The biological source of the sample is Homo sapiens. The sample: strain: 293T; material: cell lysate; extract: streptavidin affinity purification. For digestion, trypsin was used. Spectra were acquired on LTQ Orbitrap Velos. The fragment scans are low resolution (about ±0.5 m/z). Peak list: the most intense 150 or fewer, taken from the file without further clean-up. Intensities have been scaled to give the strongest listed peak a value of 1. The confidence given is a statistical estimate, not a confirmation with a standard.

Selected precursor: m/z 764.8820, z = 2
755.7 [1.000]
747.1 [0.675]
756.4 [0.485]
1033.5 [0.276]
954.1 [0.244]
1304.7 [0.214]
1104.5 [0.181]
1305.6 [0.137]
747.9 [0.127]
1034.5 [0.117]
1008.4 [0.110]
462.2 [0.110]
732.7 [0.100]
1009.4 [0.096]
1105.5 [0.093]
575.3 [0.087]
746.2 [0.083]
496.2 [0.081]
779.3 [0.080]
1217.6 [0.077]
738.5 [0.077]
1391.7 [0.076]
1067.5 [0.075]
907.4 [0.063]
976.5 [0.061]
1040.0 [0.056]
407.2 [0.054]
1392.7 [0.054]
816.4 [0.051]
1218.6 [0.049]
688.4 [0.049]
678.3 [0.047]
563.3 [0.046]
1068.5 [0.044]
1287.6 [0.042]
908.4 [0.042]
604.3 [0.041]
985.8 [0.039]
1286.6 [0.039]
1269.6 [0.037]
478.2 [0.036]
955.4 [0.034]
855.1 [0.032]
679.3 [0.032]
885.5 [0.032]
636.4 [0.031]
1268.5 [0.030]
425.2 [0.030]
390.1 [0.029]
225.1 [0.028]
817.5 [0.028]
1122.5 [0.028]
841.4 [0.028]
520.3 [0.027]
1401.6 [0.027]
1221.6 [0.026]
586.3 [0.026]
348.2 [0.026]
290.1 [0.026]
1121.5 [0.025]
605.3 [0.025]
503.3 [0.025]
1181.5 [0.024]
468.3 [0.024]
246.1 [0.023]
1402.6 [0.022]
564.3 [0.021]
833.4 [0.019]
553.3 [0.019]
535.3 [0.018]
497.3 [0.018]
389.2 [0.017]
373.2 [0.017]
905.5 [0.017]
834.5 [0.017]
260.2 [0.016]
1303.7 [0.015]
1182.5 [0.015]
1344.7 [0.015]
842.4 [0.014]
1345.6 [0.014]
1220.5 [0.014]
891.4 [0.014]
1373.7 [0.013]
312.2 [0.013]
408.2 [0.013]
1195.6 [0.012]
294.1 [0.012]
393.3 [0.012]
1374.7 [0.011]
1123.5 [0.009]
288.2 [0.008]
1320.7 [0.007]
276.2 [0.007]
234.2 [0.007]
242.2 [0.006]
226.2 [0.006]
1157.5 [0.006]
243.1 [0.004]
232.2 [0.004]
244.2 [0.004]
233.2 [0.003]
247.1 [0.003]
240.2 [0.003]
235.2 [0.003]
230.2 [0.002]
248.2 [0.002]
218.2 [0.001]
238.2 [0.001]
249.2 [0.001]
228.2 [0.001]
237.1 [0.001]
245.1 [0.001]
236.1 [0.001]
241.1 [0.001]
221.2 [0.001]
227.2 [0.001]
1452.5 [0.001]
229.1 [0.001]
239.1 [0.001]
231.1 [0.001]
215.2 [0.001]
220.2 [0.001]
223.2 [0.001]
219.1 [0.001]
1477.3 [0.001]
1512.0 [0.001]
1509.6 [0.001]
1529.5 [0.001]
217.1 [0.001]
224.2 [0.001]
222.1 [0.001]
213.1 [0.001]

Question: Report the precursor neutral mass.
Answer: Multiplying (m/z − 1.00728) by 2 gives a neutral mass of 1527.749 Da.

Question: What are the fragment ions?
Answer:
y2 348.2
y3 462.2
y4 575.3
y5 688.4
y6 816.4
y7 976.5
y8 1033.5
y9 1104.5
y10 1217.6
y11 1304.7
y12 1391.7
b2 225.1
b4 425.2
b5 496.2
b8 841.4
b10 1067.5
b11 1181.5
y11-H2O 1286.6
y11-NH3 1287.6
b4-H2O 407.2
b5-H2O 478.2
a5 468.3
prec-H2O 2+ 755.7
b4-H2O isotope 408.2
b5 isotope 497.3
y6 isotope 817.5
b8 isotope 842.4
y8 isotope 1034.5
b10 isotope 1068.5
y9 isotope 1105.5
b11 isotope 1182.5
y10 isotope 1218.6
y11 isotope 1305.6
y12 isotope 1392.7

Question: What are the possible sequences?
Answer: HSSLAGC(+57.02)QIINYR(+10.01)
P(correct): 0.99
Alternative assignments: none

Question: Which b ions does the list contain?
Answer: b2, b4, b5, b8, b10 and b11.

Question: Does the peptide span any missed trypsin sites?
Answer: Count: 0.

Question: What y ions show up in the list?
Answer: y2, y3, y4, y5, y6, y7, y8, y9, y10, y11 and y12.